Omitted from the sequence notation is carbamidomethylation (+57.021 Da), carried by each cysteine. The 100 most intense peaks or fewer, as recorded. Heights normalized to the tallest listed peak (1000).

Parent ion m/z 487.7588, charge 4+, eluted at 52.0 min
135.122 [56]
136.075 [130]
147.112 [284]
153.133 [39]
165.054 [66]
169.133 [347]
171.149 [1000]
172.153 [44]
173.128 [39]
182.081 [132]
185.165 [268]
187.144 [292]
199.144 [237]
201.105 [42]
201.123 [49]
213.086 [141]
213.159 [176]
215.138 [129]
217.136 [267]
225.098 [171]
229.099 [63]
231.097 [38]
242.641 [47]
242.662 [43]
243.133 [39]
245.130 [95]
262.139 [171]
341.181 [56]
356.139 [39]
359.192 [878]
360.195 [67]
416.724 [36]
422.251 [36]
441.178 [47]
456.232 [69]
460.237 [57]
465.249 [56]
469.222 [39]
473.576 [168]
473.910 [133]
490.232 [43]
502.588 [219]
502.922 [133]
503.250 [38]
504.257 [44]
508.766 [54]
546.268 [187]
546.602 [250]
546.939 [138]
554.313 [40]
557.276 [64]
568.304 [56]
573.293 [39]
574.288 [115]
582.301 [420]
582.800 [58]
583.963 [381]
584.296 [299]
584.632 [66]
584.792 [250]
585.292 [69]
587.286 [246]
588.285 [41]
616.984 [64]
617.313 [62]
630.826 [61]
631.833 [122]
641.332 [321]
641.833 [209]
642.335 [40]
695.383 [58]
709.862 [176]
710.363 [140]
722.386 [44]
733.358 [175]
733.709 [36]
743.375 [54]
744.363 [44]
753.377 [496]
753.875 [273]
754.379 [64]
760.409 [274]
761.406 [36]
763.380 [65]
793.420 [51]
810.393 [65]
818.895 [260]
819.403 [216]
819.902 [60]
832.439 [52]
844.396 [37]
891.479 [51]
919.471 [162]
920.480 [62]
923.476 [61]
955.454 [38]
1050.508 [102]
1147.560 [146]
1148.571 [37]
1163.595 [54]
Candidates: {"VVLMSHLGRPDGVPMPDK": 0.99}
Modified residues: none; Error: -0.5 ppm; Matched intensity: 66%; Cleavages seen: 14 of 17
Peak identities:
y1 147.112
a2 171.149
a2 isotope 172.153
VL-CO internal 185.165
b2 199.144
PM-CO internal 201.105
PD internal 213.086
VL internal 213.159
LM-CO internal 217.136
SH internal 225.098
PM internal 229.099
LM internal 245.130
y2 262.139
y3-H2O 341.181
MSH internal 356.139
y3 359.192
y3 isotope 360.195
PMPD internal 441.178
y9-H2O^2+ 469.222
y13^3+ 473.576
y13^3+ isotope 473.910
y4 490.232
y14^3+ 502.588
y14^3+ isotope 502.922
y15^3+ 546.268
y15^3+ isotope 546.602
y15^3+ 2nd isotope 546.939
y16^3+ 583.963
y16^3+ isotope 584.296
y16^3+ 2nd isotope 584.632
y5 587.286
y5 isotope 588.285
y17^3+ 616.984
y17^3+ isotope 617.313
b12^2+ 631.833
y12^2+ 641.332
y12^2+ isotope 641.833
y12^2+ 2nd isotope 642.335
y13^2+ 709.862
y13^2+ isotope 710.363
y7 743.375
y14^2+ 753.377
y14^2+ isotope 753.875
y14^2+ 2nd isotope 754.379
y15^2+ 818.895
y15^2+ isotope 819.403
y15^2+ 2nd isotope 819.902
y9 955.454

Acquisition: Derived from Homo sapiens. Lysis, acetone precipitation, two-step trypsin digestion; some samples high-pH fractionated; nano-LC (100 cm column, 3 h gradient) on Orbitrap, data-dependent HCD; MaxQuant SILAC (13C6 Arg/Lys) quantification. Sample details: strain: HCA2-hTert; material: primary fibroblasts; genotype: ATG7 knockout; treatment: heavy SILAC labeling (13C6 Arg, 13C6 Lys); time: 6 days of labeling; medium: SILAC MEM with 15% dialyzed FBS; setting: confluent quiescent culture. The spectra were recorded with HCD fragmentation.